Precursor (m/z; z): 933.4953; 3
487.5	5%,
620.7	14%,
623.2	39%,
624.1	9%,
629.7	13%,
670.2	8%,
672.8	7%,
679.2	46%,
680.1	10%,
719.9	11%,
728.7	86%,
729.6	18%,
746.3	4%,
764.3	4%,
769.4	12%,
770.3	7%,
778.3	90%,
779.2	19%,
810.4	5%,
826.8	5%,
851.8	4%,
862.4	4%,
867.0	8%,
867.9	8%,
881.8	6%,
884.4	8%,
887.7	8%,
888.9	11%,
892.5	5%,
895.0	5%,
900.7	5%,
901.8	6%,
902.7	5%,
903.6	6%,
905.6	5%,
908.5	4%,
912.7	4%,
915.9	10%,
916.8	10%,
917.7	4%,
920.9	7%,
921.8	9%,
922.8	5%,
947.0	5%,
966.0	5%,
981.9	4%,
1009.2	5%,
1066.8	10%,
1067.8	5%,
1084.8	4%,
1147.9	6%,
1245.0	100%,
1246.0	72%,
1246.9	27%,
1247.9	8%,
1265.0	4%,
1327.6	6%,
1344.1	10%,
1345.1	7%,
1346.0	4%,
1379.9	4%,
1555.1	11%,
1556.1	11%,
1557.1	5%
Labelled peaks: 887.7 y8+, 1147.9 y10+ +PY, 1245.0 y11+ +P, 623.2 y11++, 1344.1 y12+ +V, 672.8 y12++, 629.7 b11++, 679.2 b12++ +V, 728.7 b13++ +V, 1555.1 b14+ +V, 778.3 b14++, 826.8 b15++ +P, 620.7 b11-H2O++, 670.2 b12-H2O++, 769.4 b14-H2O++, 1246.0 y11+ isotope, 1345.1 y12+ isotope, 1556.1 b14+ isotope
Best match: RPEWNSDTVTAVVVPPYLNSLDVVK
Estimated confidence: about even, 45%
Next best: RPEWNSDTVTAVVVPPYINSLDVVK - about even, 45%
Precursor neutral mass: 2797.464 Da

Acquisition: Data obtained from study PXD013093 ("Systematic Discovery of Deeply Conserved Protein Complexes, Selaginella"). Source species: Selaginella moellendorffii. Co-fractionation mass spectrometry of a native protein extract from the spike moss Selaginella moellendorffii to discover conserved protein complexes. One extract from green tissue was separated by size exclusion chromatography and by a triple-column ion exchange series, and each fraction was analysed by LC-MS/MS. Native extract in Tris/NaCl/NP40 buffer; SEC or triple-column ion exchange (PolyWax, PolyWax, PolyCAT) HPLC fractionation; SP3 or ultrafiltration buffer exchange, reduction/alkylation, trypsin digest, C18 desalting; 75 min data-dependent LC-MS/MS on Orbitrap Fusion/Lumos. Experimental condition: run type: fraction series; material: green tissue; extract: native protein extract, size exclusion chromatography; fraction: SEC fraction 23. enzyme=trypsin. MS used: Orbitrap Fusion Lumos. The fragment scans are low resolution (about ±0.5 m/z).